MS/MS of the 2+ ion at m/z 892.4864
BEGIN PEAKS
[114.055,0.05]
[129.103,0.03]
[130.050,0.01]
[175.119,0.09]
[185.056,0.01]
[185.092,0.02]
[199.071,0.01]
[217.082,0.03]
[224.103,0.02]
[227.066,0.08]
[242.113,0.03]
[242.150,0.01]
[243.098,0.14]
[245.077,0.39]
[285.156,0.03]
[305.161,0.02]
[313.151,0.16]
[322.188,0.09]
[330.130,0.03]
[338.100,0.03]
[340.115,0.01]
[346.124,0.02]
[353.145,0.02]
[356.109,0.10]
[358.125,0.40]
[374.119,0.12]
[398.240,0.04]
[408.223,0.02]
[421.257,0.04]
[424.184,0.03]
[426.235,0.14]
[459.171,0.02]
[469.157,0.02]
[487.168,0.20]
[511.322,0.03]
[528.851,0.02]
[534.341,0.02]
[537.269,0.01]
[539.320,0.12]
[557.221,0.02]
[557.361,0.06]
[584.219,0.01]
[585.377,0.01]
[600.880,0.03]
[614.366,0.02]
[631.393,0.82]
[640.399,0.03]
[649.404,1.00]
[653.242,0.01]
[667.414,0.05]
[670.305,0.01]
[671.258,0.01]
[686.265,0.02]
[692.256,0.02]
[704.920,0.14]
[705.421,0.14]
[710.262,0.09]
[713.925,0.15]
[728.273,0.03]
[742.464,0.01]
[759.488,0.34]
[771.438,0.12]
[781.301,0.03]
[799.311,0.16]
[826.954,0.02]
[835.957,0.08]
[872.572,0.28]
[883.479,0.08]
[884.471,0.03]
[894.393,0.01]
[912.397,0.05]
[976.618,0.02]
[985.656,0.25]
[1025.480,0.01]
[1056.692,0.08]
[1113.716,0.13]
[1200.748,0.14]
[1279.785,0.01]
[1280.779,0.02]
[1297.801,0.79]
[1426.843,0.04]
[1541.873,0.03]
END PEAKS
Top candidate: [Acetyl]-AEDEPSGALLKPLVFR [99%]
Formula: C81H130N20O25; Calculated mass: 1782.9516 Da; Bond coverage: 15 of 15; Protein's organism: Homo sapiens; Order taken from the database: none
Matched peaks: b1 at 114.055, y1 at 175.119, int. PS at 185.092, int. ED-CO at 217.082, int. PSG-H2O at 224.103, int. ED-H2O at 227.066, int. PSG at 242.113, int. GAL at 242.150, b2 at 243.098, int. ED at 245.077, y2-NH3 at 305.161, int. PSGA at 313.151, y2 at 322.188, a3 at 330.130, b3-H2O at 340.115, int. EDE-H2O at 356.109, b3 at 358.125, int. EDE at 374.119, y3 at 421.257, int. PSGAL at 426.235, a4 at 459.171, b4-H2O at 469.157, b4 at 487.168, y9^2+ at 528.851, y4 at 534.341, int. PSGALL at 539.320, y10^2+ at 557.361, b5 at 584.219, y11^2+ at 600.880, y5-NH3 at 614.366, y5 at 631.393, y12-H2O^2+ at 640.399, y12^2+ at 649.404, b6-H2O at 653.242, b6 at 671.258, y13-H2O^2+ at 704.920, y13-H2O^2+ M+1 at 705.421, b7-H2O at 710.262, y13^2+ at 713.925, b7 at 728.273, y6-NH3 at 742.464, y6 at 759.488, y14^2+ at 771.438, b8-H2O at 781.301, b8 at 799.311, y15-H2O^2+ at 826.954, y15^2+ at 835.957, y7 at 872.572, p-H2O^2+ at 883.479, b9-H2O at 894.393, b9 at 912.397, y8 at 985.656, b10 at 1025.480, y9 at 1056.692, y10 at 1113.716, y11 at 1200.748, y12-H2O at 1279.785, y12-NH3 at 1280.779, y12 at 1297.801, y13 at 1426.843, y14 at 1541.873

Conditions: Sample: Homo sapiens. Acquired with HCD fragmentation.